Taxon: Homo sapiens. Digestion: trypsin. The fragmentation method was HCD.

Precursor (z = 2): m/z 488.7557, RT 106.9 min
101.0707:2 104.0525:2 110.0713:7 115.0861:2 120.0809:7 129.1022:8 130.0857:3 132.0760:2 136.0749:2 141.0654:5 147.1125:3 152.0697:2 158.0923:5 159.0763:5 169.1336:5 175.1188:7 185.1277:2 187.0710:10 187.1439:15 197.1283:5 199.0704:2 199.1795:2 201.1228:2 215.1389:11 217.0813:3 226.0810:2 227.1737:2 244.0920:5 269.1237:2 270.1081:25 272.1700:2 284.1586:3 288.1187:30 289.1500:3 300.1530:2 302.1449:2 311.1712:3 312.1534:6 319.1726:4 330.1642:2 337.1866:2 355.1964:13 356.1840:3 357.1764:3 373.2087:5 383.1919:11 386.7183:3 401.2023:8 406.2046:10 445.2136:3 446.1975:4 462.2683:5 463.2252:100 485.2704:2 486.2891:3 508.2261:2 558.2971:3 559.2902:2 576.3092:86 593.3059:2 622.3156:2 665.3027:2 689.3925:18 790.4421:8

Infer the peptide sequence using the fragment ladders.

From precursor m/z 488.7557 and charge 2+, the neutral mass comes to 975.497 Da.

y series, C-terminal residue first, counted from water plus a proton (19.018):
y1 175.1188: +156.1010 = R
y3 319.1726: +144.0538 = possibly G + S
y4 406.2046: +87.0320 = S
y5 463.2252: +57.0206 = G
y6 576.3092: +113.0840 = L/I
y7 689.3925: +113.0833 = L/I
y8 790.4421: +101.0496 = T
From the final y ion to the whole peptide (MH+): 186.06 = possibly W, or A + D, or E + G

Take a proton (1.007) as the start and read the b series from the N-terminus:
b? 187.0710: +186.0637 = possibly W, or A + D, or E + G
b? 288.1187: +101.0477 = T
b? 401.2023: +113.0836 = L/I

What the steps support is [186.0637]TLLGS[144.0538]R; they leave the rest open. L stands for leucine or isoleucine, which have the same mass.

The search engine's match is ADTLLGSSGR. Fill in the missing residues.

Gap 186.0637 -> AD (186.064)
Gap 144.0538 -> SG (144.053)
The whole peptide comes to 975.499 Da, against 975.497 measured.

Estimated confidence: 99%
Annotated peaks: 158.0923 = y1-NH3+; 159.0763 = a2+; 175.1188 = y1+; 187.0710 = b2+; 187.1439 = int TL-CO; 197.1283 = int TL-H2O; 199.0704 = int DT-H2O; 199.1795 = int LL-CO; 215.1389 = int TL; 217.0813 = int DT; 227.1737 = int LL; 270.1081 = b3-H2O+; 288.1187 = b3+; 302.1449 = y3-NH3+; 312.1534 = int DTL-H2O; 319.1726 = y3+; 330.1642 = int DTL; 373.2087 = a4+; 383.1919 = b4-H2O+; 386.7183 = y8-H2O++; 401.2023 = b4+; 406.2046 = y4+; 445.2136 = y5-H2O+; 446.1975 = y5-NH3+; 463.2252 = y5+; 558.2971 = y6-H2O+; 576.3092 = y6+; 689.3925 = y7+; 790.4421 = y8+